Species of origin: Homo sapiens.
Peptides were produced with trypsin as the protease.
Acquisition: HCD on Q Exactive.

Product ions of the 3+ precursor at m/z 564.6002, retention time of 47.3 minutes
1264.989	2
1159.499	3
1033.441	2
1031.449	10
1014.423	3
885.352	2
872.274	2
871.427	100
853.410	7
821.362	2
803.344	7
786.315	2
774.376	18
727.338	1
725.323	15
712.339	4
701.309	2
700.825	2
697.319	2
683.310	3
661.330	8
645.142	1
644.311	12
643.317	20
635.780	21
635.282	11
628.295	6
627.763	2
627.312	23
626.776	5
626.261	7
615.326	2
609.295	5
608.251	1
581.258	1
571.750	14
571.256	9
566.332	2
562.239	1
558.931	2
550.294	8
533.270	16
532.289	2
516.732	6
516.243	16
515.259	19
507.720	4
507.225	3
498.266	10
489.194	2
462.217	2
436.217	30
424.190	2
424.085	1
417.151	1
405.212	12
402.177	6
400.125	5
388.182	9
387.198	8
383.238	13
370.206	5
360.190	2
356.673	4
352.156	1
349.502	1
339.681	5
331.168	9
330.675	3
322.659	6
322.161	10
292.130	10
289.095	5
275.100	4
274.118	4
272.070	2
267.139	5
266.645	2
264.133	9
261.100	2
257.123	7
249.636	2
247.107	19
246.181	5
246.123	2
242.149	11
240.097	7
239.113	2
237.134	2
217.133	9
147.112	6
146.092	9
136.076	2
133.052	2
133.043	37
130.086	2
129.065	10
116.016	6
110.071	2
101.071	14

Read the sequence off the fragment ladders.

Converting the precursor at m/z 564.6002 (3+) to neutral mass gives 1690.779 Da.

y series from the C-terminal end, starting value H2O + H+ (19.018):
y1 147.112: +128.094 = K
y2 246.181: +99.069 = V
y3 383.238: +137.057 = H
y4 498.266: +115.028 = D
y5 627.312: +129.046 = E
y6 774.376: +147.064 = F
y7 871.427: +97.051 = P
y8 1031.449: +160.022 = C(+57.02)
y9 1159.499: +128.050 = Q
End of the y ladder to MH+: 532.29 = a gap (residues unknown)

Here is the b series, read from the N-terminus and starting from a proton (1.007):
b2 292.130: +291.123 = a gap that fits Q + Y (order open)
b3 405.212: +113.082 = L/I
b4 533.270: +128.058 = Q
b5 661.330: +128.060 = Q
b6 821.362: +160.032 = C(+57.02)

Combined: [gap 291.123]LQQC[Carbamidomethyl]PFEDHVK. These steps give only the mass of each gap. L is written for L/I.

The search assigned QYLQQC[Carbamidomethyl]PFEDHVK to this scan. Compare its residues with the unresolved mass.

The gap of 291.123 is QY, calculated 291.122.
Peptide mass: 1690.777 Da (calculated).

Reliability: secure, 99%
What each peak is:
a1: 101.071
imm H: 110.071
y1-NH3: 130.086
imm C(cam): 133.043
imm Y: 136.076
y1: 147.112
int HV: 237.134
int LQ: 242.149
y2: 246.181
y4^2+: 249.636
int QQ: 257.123
int QC[Carbamidomethyl]-CO: 261.100
a2: 264.133
b2-H2O: 274.118
b2-NH3: 275.100
int QC[Carbamidomethyl]: 289.095
b2: 292.130
int LQQ: 370.206
y3: 383.238
b3-H2O: 387.198
b3-NH3: 388.182
b3: 405.212
int QQC[Carbamidomethyl]: 417.151
y7^2+: 436.217
int PFED: 489.194
y4: 498.266
y8-H2O^2+: 507.225
y8-NH3^2+: 507.720
b4-H2O: 515.259
b4: 533.270
parent-NH3^3+: 558.931
y9-H2O^2+: 571.256
y9-NH3^2+: 571.750
y5-H2O: 609.295
y5: 627.312
y10-H2O^2+: 635.282
y10-NH3^2+: 635.780
b5-H2O: 643.317
b5-NH3: 644.311
b5: 661.330
y11^2+: 700.825
int PFEDHV: 725.323
y6: 774.376
b6-H2O: 803.344
b6: 821.362
y7-H2O: 853.410
y7: 871.427
y8-NH3: 1014.423
y8: 1031.449
y9: 1159.499